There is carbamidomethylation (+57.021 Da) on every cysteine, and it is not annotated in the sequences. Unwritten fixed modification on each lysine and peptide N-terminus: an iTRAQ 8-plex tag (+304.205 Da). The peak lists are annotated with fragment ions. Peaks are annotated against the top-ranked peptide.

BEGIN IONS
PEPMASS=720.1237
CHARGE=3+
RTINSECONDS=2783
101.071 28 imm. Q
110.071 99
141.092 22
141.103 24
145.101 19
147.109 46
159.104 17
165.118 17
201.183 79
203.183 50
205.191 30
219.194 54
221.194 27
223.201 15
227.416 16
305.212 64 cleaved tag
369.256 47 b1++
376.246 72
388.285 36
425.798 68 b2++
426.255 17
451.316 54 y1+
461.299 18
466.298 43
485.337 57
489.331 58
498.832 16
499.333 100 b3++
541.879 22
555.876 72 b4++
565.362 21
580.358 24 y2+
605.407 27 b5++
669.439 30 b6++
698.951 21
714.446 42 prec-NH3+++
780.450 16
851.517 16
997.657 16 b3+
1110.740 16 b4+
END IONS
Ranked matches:
  KLFLVQLQEK | confident, 99%
PTMs: only the fixed ones | Chemical formula: C80[13C]21H172N23[15N]3O24 | Error: -7.4 ppm | Intensity explained: 39% | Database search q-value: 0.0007 | Measured neutral mass: 2157.349 Da

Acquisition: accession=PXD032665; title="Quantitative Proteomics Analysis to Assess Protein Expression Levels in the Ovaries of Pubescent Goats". The sample is from Capra hircus. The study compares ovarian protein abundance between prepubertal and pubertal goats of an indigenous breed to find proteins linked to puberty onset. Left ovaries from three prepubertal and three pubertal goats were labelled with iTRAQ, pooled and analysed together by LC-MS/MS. Conditions of this sample: strain: Anhui white goat; material: ovary; itraq mix: prepubertal and pubertal ovaries. Peptides were produced with trypsin as the protease. Mass spectrometer used: Q Exactive HF.